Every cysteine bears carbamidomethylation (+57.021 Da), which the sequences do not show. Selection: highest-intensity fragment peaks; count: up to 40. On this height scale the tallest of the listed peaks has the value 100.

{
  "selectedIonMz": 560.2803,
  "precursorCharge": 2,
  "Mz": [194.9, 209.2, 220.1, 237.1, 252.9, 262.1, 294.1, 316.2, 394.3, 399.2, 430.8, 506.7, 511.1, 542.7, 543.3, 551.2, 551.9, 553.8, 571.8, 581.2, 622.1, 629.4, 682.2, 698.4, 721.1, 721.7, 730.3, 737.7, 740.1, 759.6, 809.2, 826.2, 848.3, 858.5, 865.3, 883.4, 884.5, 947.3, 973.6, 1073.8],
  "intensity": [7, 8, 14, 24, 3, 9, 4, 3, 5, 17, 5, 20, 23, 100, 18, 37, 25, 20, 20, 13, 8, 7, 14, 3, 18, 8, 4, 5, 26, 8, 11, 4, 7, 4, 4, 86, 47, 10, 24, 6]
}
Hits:
  VHGGALGEHDK [99%]
Mass error: -0.7 ppm
Intensity explained: 39%
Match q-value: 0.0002
Protein match: SH3KBP1-binding protein 1 (SHKBP1, Q8TBC3)
Protein positions: 247-257
Precursor neutral mass: 1118.546 Da
Order not shown by the fragments: V1-H2, G4-A5, L6-E8, D10-K11
Fragment annotation: 262.1 (y2), 399.2 (y3), 698.4 (y6), 883.4 (y9), 237.1 (b2), 294.1 (b3), 858.5 (b9), 865.3 (y9-H2O), 209.2 (a2), 511.1 (y10++ or y4-NH3), 551.2 (precursor-H2O++), 884.5 (y9 isotope)

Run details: Taxon: Homo sapiens. Enzyme used for proteolysis: trypsin. Fragment tolerance: 0.5 m/z.